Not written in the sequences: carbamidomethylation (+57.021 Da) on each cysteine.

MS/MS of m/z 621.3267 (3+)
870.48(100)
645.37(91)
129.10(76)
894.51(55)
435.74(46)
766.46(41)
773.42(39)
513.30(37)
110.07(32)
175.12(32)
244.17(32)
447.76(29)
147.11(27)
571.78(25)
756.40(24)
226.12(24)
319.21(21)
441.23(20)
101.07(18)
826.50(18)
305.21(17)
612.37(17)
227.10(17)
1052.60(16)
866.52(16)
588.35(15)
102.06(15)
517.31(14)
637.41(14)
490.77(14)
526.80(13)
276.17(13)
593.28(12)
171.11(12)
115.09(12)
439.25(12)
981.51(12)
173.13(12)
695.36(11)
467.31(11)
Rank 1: RKLS[+79.9663]GLEQPQGALQTR
Assignment confidence: confident
Modified residues: phosphorylation on S4 | Elemental formula: C75H133N26O27P | Precursor error: +0.6 ppm | Species: Homo sapiens | Residues the ladder does not order: R1-Q8, L13-Q14
Interpreted peaks:
870.48(100) "y8"
645.37(91) "y6"
129.10(76) "none"
894.51(55) "b8-98"
435.74(46) "y8^2"
766.46(41) "b7-98"
773.42(39) "y7"
513.30(37) "none"
110.07(32) "none"
175.12(32) "y1"
244.17(32) "none"
447.76(29) "b8-98^2"
147.11(27) "none"
571.78(25) "none"
756.40(24) "y7-17"
226.12(24) "internal QP"
319.21(21) "b6-98^2"
441.23(20) "none"
101.07(18) "imm(Q)"
826.50(18) "none"
305.21(17) "none"
612.37(17) "none"
227.10(17) "none"
1052.60(16) "none"
866.52(16) "none"
588.35(15) "y5"
102.06(15) "imm(E)"
517.31(14) "y4"
637.41(14) "b6-98"
490.77(14) "y9-18^2"
526.80(13) "none"
276.17(13) "y2"
593.28(12) "none"
171.11(12) "internal GL"
115.09(12) "none"
439.25(12) "none"
981.51(12) "y9-17"
173.13(12) "none"
695.36(11) "none"
467.31(11) "b4-98"

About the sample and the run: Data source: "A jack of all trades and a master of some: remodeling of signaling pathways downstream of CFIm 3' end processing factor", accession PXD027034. Sample organism: Homo sapiens. Sample conditions: material: cultured cells (cell line). Acquired on Q Exactive HF.